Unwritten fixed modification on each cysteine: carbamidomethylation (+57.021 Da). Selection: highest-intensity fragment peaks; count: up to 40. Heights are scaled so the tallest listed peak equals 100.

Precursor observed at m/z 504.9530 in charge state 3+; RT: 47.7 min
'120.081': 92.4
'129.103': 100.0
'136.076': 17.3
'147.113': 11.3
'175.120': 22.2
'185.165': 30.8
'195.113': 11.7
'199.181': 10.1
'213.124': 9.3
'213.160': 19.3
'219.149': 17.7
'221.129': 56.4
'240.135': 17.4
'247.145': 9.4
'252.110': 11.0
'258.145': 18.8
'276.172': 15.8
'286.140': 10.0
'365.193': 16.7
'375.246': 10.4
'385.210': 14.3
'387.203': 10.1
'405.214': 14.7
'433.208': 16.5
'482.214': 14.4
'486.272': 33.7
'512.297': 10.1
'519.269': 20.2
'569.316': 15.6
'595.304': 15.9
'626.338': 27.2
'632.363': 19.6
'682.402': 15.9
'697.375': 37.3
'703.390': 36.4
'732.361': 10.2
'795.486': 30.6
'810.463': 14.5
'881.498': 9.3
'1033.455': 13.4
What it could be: {"HNIPGLALANSIHR": 0.99}
Molecular formula: C66H109N23O18 | Mass error: +3.4 ppm | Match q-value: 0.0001 | Neutral mass: 1511.837 Da | Stretches of unproven order: H1-N2, P4-G5, S11-H13
Ion assignments: 175.120 (y1), 252.110 (b2), 365.193 (b3), 512.297 (y4), 519.269 (b5), 626.338 (y5), 697.375 (y6), 703.390 (b7), 810.463 (y7), 881.498 (y8)

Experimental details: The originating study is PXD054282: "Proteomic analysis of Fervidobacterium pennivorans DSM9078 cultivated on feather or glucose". The material is from Fervidobacterium pennivorans DSM 9078. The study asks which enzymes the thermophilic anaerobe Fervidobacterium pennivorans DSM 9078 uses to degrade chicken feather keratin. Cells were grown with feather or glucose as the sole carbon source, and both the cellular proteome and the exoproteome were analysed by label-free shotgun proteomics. Recorded for this sample: strain: DSM 9078; genome: CP003260. The proteins were cleaved with trypsin. Acquisition instrument: Orbitrap Exploris 480.